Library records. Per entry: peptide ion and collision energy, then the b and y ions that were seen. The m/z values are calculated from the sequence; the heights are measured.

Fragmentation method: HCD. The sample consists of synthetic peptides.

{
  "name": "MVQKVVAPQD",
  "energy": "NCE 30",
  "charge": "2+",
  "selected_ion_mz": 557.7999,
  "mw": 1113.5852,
  "msms": [[134.0448, 0.03, "y1+"], [231.1162, 0.26, "b2+"], [262.1034, 0.14, "y2+"], [359.1561, 1.00, "y3+"], [378.7255, 0.04, "b7++"], [427.2519, 0.09, "b8++"], [430.1932, 0.33, "y4+"], [442.7455, 0.02, "y8++"], [487.2697, 0.09, "b4+"], [491.2811, 0.02, "b9++"], [529.2617, 0.02, "y5+"], [586.3381, 0.18, "b5+"], [685.4066, 0.28, "b6+"], [756.4437, 0.66, "b7+"], [853.4964, 0.04, "b8+"], [884.4836, 0.17, "y8+"], [983.5520, 0.03, "y9+"]]
}

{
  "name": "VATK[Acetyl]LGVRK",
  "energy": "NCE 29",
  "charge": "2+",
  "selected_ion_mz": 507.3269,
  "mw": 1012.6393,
  "msms": [[147.1128, 0.16, "y1+"], [171.1128, 0.34, "b2+"], [272.1605, 0.19, "b3+"], [303.2139, 0.07, "y2+"], [371.7503, 0.11, "y6++"], [402.2823, 0.06, "y3+"], [422.2742, 1.00, "y7++"], [434.2742, 0.07, "b8++"], [442.2660, 0.06, "b4+"], [457.7927, 0.64, "y8++"], [459.3038, 0.57, "y4+"], [555.3501, 0.05, "b5+"], [572.3879, 0.61, "y5+"], [742.4934, 0.30, "y6+"], [843.5411, 0.68, "y7+"], [867.5411, 0.07, "b8+"], [914.5782, 0.20, "y8+"]]
}

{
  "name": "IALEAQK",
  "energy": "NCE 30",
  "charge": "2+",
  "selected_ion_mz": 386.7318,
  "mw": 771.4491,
  "msms": [[147.1128, 0.16, "y1+"], [185.1284, 0.60, "b2+"], [275.1714, 0.19, "y2+"], [294.6712, 0.01, "y5++"], [330.1898, 0.01, "y6++"], [346.2085, 0.48, "y3+"], [475.2511, 0.30, "y4+"], [588.3351, 0.81, "y5+"], [659.3723, 1.00, "y6+"]]
}

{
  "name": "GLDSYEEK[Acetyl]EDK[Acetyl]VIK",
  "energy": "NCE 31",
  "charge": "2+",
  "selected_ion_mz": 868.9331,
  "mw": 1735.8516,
  "msms": [[147.1128, 0.44, "y1+"], [171.1128, 0.33, "b2+"], [260.1969, 0.35, "y2+"], [286.1397, 0.35, "b3+"], [359.2653, 0.22, "y3+"], [373.1718, 0.10, "b4+"], [529.3708, 0.29, "y4+"], [644.3978, 0.36, "y5+"], [773.4404, 0.54, "y6+"], [840.4224, 1.00, "y13++"], [943.5459, 0.54, "y7+"], [1072.5885, 0.64, "y8+"], [1201.6311, 0.76, "y9+"], [1364.6943, 0.19, "y10+"], [1451.7264, 0.08, "y11+"], [1566.7534, 0.08, "y12+"]]
}